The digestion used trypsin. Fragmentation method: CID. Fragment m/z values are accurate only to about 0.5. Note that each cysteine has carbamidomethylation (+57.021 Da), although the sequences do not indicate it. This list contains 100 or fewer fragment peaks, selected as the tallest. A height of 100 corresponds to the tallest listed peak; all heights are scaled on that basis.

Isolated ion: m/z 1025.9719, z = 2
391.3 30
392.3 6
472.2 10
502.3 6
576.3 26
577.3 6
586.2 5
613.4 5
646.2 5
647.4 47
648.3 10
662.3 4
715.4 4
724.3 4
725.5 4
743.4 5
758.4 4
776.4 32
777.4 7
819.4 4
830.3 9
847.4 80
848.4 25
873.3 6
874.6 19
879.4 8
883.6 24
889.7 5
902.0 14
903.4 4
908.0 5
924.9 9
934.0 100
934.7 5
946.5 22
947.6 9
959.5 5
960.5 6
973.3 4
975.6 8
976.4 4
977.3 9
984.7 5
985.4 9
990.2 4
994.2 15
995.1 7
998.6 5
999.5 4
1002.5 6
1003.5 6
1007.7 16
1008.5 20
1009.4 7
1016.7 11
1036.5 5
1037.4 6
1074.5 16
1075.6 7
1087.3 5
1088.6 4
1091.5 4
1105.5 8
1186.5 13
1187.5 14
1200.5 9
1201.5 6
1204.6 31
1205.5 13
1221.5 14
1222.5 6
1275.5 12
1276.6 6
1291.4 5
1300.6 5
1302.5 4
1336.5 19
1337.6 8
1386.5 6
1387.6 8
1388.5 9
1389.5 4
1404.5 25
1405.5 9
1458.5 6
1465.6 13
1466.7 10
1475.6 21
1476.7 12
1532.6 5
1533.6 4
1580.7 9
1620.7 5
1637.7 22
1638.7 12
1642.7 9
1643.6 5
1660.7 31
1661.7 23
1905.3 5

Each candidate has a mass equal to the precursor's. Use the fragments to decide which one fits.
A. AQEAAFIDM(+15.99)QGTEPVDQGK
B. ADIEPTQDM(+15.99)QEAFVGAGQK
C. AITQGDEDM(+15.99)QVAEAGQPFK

Answer: C, AITQGDEDM(+15.99)QVAEAGQPFK.

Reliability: 99%
Marked peaks: 391.3 y3 | 576.3 y5 | 647.4 y6 | 776.4 y7 | 847.4 y8 | 946.5 y9 | 1074.5 y10 | 1221.5 y11 | 1336.5 y12 | 1465.6 y13 | 1580.7 y14 | 1637.7 y15 | 819.4 y15(2+) | 883.6 y16(2+) | 934.0 y17(2+) | 586.2 b6 | 715.4 b7 | 830.3 b8 | 977.3 b9 | 1105.5 b10 | 1204.6 b11 | 1275.5 b12 | 1404.5 b13 | 1475.6 b14 | 1532.6 b15 | 1660.7 b16 | 502.3 y4-17 | 758.4 y7-18 | 1620.7 y15-17 | 874.6 y16-18(2+) | 924.9 y17-18(2+) | 959.5 b9-18 | 1087.3 b10-18 | 1186.5 b11-18 | 1187.5 b11-17 | 1386.5 b13-18 | 1387.6 b13-17 | 1642.7 b16-18 | 392.3 y3 M+1 | 577.3 y5 M+1 | 648.3 y6 M+1 | 777.4 y7 M+1 | 848.4 y8 M+1 | 947.6 y9 M+1 | 1075.6 y10 M+1 | 1205.5 b11 M+1 | 1222.5 y11 M+1 | 1276.6 b12 M+1 | 1337.6 y12 M+1 | 1405.5 b13 M+1 | 1466.7 y13 M+1 | 1476.7 b14 M+1 | 1533.6 b15 M+1 | 1638.7 y15 M+1 | 1661.7 b16 M+1